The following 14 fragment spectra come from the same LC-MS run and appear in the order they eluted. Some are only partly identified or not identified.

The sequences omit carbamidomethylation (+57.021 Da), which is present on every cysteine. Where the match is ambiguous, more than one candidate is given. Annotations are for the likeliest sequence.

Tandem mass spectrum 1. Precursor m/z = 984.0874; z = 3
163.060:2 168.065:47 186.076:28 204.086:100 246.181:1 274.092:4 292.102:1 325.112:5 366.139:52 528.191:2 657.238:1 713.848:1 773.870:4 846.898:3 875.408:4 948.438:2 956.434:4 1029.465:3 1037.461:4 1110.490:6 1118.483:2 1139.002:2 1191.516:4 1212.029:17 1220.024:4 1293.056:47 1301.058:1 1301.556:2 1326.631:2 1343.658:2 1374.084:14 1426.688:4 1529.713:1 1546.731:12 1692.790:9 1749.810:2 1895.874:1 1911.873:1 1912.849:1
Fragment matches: none
Best candidate: unknown
Neutral mass: 2949.240 Da

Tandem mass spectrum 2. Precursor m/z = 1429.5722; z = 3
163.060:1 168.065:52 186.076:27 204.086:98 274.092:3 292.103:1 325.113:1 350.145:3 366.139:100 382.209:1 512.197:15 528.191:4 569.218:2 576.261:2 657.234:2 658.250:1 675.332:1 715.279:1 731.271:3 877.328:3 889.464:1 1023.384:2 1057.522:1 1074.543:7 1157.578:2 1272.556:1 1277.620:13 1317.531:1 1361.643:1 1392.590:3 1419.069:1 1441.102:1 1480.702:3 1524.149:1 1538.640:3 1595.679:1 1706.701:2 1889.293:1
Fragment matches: 576.261 y5, 675.332 y6, 889.464 y8, 382.209 b4-H2O, 168.065 HexNAc-2H2O, 186.076 HexNAc-H2O, 204.086 HexNAc, 274.092 NeuAc-H2O, 292.103 NeuAc, 366.139 HexHexNAc, 512.197 HexHexNAcFuc, 528.191 Hex2HexNAc, 657.234 HexHexNAcNeuAc, 1074.543 Y0, 1277.620 Y1, 1480.702 Y2
Best candidate: N(HexNAc6Hex6Fuc1NeuAc3)ATLVNEADK with an M+2 precursor [90%]
Molecular formula: C167H274N22O106
Neutral mass: 4285.695 Da (M+2 peak)

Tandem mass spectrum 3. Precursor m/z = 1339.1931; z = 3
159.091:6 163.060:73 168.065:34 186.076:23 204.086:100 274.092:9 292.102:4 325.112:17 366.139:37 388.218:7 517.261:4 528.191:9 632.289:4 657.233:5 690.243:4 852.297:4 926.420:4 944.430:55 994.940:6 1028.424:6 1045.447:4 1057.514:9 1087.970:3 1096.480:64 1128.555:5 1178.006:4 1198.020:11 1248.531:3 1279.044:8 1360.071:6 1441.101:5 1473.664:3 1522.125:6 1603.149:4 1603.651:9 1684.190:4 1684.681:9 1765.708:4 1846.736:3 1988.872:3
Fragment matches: 388.218 y4, 517.261 y5, 632.289 y6, 944.430 y9, 1057.514 y10, 1128.555 y11, 1473.664 y14, 1045.447 b9, 926.420 y9-H2O, 1028.424 b9-NH3, 168.065 HexNAc-2H2O, 186.076 HexNAc-H2O, 204.086 HexNAc, 366.139 HexHexNAc, 528.191 Hex2HexNAc, 994.940 Y0 2+, 1096.480 Y1 2+, 1198.020 Y2 2+, 1279.044 Y3 2+, 1360.071 Y4 2+, 1441.101 Y5 2+, 1988.872 Y0, 159.091 imm W
Best candidate: WNNTGCQALPSQDEGPSK, glycosylated (about 2027 Da of glycan, composition uncertain) [90%]
Neutral mass: 4014.557 Da

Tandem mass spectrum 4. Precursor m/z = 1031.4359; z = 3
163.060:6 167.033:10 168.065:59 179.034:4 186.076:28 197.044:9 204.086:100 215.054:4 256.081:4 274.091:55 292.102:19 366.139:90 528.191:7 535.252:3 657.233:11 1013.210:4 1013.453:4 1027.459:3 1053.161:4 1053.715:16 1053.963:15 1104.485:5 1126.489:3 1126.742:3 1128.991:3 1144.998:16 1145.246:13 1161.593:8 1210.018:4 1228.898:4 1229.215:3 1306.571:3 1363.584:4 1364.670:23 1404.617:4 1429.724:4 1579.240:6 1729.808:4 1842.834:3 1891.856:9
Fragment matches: none
Best candidate: no peptide assigned
Neutral mass: 3091.286 Da

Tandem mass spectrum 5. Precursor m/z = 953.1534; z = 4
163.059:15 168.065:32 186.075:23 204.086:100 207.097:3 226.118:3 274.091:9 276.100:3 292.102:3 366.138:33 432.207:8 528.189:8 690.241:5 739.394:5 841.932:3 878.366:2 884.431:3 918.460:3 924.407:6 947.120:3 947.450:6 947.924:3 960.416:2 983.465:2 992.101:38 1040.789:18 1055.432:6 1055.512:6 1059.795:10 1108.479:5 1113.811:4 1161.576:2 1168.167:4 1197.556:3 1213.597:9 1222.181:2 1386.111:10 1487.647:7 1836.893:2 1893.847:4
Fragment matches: none
Best candidate: none found
Neutral mass: 3808.584 Da

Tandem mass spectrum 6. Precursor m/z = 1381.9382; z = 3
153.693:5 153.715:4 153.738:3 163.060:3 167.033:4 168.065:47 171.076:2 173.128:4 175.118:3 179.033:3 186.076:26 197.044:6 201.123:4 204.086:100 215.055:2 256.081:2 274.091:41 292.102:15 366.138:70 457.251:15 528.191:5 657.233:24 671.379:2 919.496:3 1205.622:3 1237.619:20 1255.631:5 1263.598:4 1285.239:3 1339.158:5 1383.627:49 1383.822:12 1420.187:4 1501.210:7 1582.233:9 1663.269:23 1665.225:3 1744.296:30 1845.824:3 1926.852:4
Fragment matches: 175.118 y1, 457.251 y4, 671.379 y6, 919.496 y8, 201.123 b2, 173.128 a2, 168.065 HexNAc-2H2O, 186.076 HexNAc-H2O, 204.086 HexNAc, 274.091 NeuAc-H2O, 292.102 NeuAc, 366.138 HexHexNAc, 528.191 Hex2HexNAc, 657.233 HexHexNAcNeuAc, 1237.619 Y1 2+, 1339.158 Y2 2+, 1420.187 Y3 2+, 1501.210 Y4 2+, 1582.233 Y5 2+
Best candidate: TVLTPATNHM(ox)GNVTFTIPANR with an N-glycan of about 1873 Da, composition not settled [90%]
Neutral mass: 4142.793 Da

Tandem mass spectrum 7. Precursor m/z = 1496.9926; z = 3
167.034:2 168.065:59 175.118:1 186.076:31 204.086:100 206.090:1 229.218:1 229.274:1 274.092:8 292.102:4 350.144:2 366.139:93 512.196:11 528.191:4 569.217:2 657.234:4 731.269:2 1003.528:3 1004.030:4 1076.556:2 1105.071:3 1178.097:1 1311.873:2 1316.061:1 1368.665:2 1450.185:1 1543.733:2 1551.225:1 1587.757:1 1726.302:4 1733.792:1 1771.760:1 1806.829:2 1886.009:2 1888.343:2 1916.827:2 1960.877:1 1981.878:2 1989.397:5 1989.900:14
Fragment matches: none
Best candidate: unknown
Neutral mass: 4487.956 Da

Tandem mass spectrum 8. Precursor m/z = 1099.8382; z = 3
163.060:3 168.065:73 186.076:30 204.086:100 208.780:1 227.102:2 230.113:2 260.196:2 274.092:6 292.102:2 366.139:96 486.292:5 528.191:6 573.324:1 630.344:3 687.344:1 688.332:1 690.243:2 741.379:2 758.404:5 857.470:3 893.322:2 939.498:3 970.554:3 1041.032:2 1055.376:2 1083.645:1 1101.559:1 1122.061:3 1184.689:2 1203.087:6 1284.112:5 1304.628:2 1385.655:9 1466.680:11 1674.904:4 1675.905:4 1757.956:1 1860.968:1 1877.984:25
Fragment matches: 260.196 y2, 486.292 y4, 573.324 y5, 630.344 y6, 758.404 y7, 857.470 y8, 970.554 y9, 1083.645 y10, 1184.689 y11, 230.113 b2, 741.379 y7-NH3, 687.344 b6-H2O, 688.332 b6-NH3, 168.065 HexNAc-2H2O, 186.076 HexNAc-H2O, 204.086 HexNAc, 366.139 HexHexNAc, 528.191 Hex2HexNAc, 939.498 Y1 2+, 1041.032 Y2 2+, 1122.061 Y3 2+, 1203.087 Y4 2+, 1284.112 Y5 2+, 1674.904 Y0, 1877.984 Y1, 227.102 internal PE, 1675.905 Y0 iso1
Best candidate: TQNFTLLVQGSPELK plus an N-glycan near 1623 Da; its composition is open [90%]
Neutral mass: 3296.493 Da

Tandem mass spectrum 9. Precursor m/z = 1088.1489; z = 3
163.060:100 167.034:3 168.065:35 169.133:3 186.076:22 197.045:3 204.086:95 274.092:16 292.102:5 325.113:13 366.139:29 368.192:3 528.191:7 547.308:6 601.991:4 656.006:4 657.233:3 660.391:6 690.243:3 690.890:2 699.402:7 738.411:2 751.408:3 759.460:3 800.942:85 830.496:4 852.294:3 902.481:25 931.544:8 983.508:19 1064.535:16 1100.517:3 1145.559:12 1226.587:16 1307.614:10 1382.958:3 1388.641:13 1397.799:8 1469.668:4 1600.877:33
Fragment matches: 547.308 y5, 660.391 y6, 759.460 y7, 830.496 y8, 931.544 y9, 368.192 b4, 738.411 b8, 169.133 a2, 168.065 HexNAc-2H2O, 186.076 HexNAc-H2O, 204.086 HexNAc, 366.139 HexHexNAc, 528.191 Hex2HexNAc, 601.991 Y2 3+, 656.006 Y3 3+, 699.402 Y0 2+, 800.942 Y1 2+, 902.481 Y2 2+, 983.508 Y3 2+, 1064.535 Y4 2+, 1145.559 Y5 2+, 1397.799 Y0, 1600.877 Y1
Best candidate: VPGNVTAVLGETLK, glycosylated (about 1865 Da of glycan, composition uncertain) [90%]
Neutral mass: 3261.425 Da

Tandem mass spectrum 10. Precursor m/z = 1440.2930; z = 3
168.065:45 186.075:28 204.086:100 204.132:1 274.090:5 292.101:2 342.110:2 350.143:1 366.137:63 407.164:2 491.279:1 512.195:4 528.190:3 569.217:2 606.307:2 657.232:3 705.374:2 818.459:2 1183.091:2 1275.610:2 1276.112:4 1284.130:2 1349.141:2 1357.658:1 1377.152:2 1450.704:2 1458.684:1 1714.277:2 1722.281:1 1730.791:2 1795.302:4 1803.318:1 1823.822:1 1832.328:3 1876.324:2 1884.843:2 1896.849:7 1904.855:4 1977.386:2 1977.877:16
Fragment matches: none
Best candidate: no reliable match
Neutral mass: 4317.857 Da

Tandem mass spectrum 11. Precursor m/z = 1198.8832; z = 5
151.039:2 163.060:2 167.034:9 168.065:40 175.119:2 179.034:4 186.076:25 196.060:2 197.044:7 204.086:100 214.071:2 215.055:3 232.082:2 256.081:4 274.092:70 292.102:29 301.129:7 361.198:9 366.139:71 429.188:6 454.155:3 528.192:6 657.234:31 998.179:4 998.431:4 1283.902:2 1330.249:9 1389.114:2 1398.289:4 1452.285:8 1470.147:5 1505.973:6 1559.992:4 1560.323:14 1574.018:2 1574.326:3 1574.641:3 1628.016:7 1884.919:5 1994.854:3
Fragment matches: none
Best candidate: no confident match
Neutral mass: 5989.380 Da

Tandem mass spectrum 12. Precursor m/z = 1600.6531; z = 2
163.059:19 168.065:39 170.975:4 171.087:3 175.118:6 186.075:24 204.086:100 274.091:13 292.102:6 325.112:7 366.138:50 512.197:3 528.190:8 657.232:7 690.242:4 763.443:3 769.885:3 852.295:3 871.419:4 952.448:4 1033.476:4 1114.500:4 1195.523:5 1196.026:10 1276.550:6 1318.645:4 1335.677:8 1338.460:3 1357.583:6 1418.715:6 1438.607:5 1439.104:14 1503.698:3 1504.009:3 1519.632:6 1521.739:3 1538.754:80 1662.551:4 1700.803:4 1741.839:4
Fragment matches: 175.118 y1, 763.443 y6, 168.065 HexNAc-2H2O, 186.075 HexNAc-H2O, 204.086 HexNAc, 366.138 HexHexNAc, 528.190 Hex2HexNAc, 769.885 Y1 2+, 871.419 Y2 2+, 952.448 Y3 2+, 1033.476 Y4 2+, 1114.500 Y5 2+, 1335.677 Y0, 1538.754 Y1, 1741.839 Y2
Best candidate: ANNSWFQSILR, glycosylated (about 1865 Da of glycan, composition uncertain) [90%]
Neutral mass: 3199.292 Da

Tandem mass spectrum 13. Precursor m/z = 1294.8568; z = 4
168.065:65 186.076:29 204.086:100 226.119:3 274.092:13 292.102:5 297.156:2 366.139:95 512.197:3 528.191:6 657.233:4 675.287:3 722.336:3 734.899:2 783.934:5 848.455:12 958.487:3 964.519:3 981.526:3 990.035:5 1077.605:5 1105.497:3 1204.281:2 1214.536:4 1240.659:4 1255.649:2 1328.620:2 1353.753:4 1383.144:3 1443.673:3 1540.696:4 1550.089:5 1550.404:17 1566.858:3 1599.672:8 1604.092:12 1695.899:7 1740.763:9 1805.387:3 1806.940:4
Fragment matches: none
Best candidate: none found
Neutral mass: 5175.398 Da

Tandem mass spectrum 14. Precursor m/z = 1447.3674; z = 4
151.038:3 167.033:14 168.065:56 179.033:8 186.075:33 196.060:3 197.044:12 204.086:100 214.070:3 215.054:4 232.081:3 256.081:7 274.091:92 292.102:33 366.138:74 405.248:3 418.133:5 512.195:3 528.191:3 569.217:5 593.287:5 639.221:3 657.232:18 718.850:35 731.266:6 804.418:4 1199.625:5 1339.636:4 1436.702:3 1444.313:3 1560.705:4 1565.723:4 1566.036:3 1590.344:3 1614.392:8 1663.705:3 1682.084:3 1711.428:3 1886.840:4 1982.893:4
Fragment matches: none
Best candidate: not identified
Neutral mass: 5785.440 Da

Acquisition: Peptides were produced with trypsin as the protease. Which fragmentation method? HCD.